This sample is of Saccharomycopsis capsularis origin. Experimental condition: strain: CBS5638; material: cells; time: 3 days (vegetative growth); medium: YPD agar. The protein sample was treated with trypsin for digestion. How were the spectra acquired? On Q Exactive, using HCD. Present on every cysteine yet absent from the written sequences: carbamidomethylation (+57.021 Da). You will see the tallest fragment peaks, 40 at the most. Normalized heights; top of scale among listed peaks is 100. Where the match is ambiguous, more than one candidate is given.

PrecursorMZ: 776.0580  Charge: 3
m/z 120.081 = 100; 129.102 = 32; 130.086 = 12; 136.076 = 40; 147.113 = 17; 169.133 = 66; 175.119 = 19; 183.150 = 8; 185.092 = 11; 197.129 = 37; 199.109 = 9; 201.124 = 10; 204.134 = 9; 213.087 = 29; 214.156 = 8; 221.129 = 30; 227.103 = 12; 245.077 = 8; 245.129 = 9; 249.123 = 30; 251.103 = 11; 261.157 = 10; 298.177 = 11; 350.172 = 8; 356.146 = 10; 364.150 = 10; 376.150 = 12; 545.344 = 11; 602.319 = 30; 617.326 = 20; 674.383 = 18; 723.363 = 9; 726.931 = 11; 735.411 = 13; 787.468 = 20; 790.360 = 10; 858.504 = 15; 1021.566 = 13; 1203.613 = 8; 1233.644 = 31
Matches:
  PVTTFDEVGFPDYALEEIKR - 99%
PTMs: none
Theoretical neutral mass: 2325.1529 Da
Intensity explained: 73%
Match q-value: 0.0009
Observed mass: 2325.152 Da
Stretches of unproven order: P1-V2, T4-E7, V8-F10, P11-D12, E17-K19
Fragment assignments: 120.081 (imm. F), 136.076 (imm. Y), 169.133 (a2), 175.119 (y1), 185.092 (int PD-CO), 197.129 (b2), 201.124 (int VT), 213.087 (int PD), 221.129 (int TF-CO), 245.077 (int DE), 245.129 (int FP), 249.123 (int TF), 298.177 (b3), 350.172 (int TTF), 364.150 (int TFD), 376.150 (int PDY), 545.344 (y4), 617.326 (y10 2+), 674.383 (y5), 787.468 (y6), 790.360 (b7), 858.504 (y7), 1021.566 (y8), 1233.644 (y10)